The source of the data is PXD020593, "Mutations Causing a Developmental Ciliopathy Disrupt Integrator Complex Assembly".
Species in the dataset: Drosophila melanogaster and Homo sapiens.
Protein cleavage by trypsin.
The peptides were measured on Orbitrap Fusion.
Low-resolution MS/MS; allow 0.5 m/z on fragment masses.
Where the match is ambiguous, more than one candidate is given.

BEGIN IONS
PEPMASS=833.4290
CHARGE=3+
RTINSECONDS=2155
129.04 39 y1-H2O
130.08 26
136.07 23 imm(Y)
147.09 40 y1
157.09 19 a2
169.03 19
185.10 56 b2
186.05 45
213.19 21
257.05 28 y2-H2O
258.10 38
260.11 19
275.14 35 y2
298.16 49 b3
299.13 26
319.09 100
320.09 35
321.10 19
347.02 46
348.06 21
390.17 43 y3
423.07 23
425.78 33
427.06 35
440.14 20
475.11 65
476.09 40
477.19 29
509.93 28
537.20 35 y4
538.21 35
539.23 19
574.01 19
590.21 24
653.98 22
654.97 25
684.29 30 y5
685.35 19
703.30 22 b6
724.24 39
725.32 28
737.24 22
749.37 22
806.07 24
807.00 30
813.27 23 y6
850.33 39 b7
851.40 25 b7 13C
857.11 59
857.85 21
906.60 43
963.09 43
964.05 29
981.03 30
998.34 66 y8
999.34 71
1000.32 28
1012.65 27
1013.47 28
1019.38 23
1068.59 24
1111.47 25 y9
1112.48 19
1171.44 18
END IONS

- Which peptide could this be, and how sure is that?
  LAIIEYM[Oxidation]PALAGQLGQEFFDQK
Match probability: 99%

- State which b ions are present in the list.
  b2, b3, b6 and b7.

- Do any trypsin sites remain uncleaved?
  The peptide contains none.

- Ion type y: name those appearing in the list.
  y1, y2, y3, y4, y5, y6, y8 and y9.

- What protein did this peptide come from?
  Serine/threonine-protein phosphatase PP2A 65 kDa regulatory subunit (Pp2A-29B, P36179, Drosophila melanogaster), residues 423 to 444.